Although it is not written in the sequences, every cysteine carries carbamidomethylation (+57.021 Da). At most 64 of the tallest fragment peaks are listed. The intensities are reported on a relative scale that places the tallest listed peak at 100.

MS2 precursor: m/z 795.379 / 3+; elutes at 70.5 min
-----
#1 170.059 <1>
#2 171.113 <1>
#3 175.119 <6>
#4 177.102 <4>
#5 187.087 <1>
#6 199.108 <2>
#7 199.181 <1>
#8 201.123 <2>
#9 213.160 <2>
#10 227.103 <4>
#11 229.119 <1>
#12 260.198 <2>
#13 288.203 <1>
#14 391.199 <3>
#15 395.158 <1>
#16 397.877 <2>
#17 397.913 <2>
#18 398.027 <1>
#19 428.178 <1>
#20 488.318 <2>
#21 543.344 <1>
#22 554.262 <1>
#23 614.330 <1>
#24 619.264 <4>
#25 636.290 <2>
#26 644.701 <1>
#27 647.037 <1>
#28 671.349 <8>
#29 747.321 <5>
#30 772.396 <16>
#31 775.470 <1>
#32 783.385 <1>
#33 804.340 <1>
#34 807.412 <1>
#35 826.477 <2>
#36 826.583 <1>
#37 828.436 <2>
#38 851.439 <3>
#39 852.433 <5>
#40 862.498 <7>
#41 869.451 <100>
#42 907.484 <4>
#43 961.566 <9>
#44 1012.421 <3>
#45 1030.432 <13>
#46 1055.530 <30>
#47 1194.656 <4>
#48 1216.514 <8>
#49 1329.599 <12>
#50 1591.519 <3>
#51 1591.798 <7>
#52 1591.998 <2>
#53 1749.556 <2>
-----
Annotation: 175.119 (y1 +R), 288.203 (y2 +L), 614.330 (y4 +YY), 671.349 (y5 +G), 772.396 (y6 +T), 869.451 (y7 +P), 1055.530 (y8 +W), 619.264 (b5), 747.321 (b6 +Q), 804.340 (b7 +G), 1030.432 (b9 +PE), 1216.514 (b10 +W), 1329.599 (b11 +L), 851.439 (y7-H2O), 852.433 (y7-NH3), 187.087 (b2-H2O), 1012.421 (b9-H2O), 177.102 (a2), 171.113 (internal PT-CO), 199.108 (internal PT), 227.103 (internal PE)
Putative IDs:
  GFNYHQGPEWLWPTGYYLR (99%)
PTMs: none; Elemental formula: C116H150N28O28; Cleavages seen: 12 of 18; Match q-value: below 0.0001; Protein: Glycogen debranching enzyme (A0A3Q0KC14); Protein positions: 1549-1567; Measured neutral mass: 2383.115 Da; Stretches of unproven order: G1-H5, P8-E9

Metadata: Sampled organism(s): Schistosoma mansoni. Conditions of this sample: material: esophageal fragment; time: adult, 45 days after mouse infection. The proteins underwent trypsin digestion.